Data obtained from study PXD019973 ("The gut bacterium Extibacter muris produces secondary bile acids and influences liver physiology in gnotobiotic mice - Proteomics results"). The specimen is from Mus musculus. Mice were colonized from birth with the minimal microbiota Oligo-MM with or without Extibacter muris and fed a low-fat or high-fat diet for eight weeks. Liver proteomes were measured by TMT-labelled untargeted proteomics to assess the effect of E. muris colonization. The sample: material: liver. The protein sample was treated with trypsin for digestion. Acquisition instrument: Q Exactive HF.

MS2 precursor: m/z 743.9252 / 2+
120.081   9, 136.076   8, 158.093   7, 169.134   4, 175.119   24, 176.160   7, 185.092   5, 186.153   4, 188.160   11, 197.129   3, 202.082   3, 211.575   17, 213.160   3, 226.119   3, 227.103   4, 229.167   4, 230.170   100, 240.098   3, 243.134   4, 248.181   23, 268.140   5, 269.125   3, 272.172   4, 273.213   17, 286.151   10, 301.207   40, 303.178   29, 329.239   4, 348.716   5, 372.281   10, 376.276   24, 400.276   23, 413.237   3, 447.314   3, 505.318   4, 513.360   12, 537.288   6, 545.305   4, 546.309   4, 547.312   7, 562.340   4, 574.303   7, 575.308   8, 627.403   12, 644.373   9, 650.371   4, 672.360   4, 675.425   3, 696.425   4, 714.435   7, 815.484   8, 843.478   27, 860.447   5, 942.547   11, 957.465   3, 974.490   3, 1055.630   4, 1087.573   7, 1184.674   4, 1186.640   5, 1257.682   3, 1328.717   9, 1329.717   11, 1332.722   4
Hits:
1) [TMT6plex]-AVLNSEVLEQR [firm, 99%]
Mods: a TMT 6/10/11-plex tag on the N-terminus | Molecular formula: C61[13C]4H112N17[15N]O21 | Error: +0.3 ppm | Share of listed intensity explained: 63% | Backbone bonds with an ion: 10 of 10 | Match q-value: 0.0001 | Protein's organism: Mus musculus | Neutral mass: 1485.836 Da
Explained peaks:
- 158.093: y1-NH3
- 175.119: y1
- 202.082: int NS
- 213.160: int VL
- 230.170: cleaved tag
- 243.134: int LE
- 273.213: a1
- 286.151: y2-NH3
- 301.207: b1
- 303.178: y2
- 372.281: a2
- 400.276: b2
- 513.360: b3
- 545.305: y4
- 627.403: b4
- 644.373: y5
- 696.425: b5-H2O
- 714.435: b5
- 815.484: a6
- 843.478: b6
- 860.447: y7
- 942.547: b7
- 957.465: y8-NH3
- 974.490: y8
- 1055.630: b8
- 1087.573: y9
- 1184.674: b9
- 1186.640: y10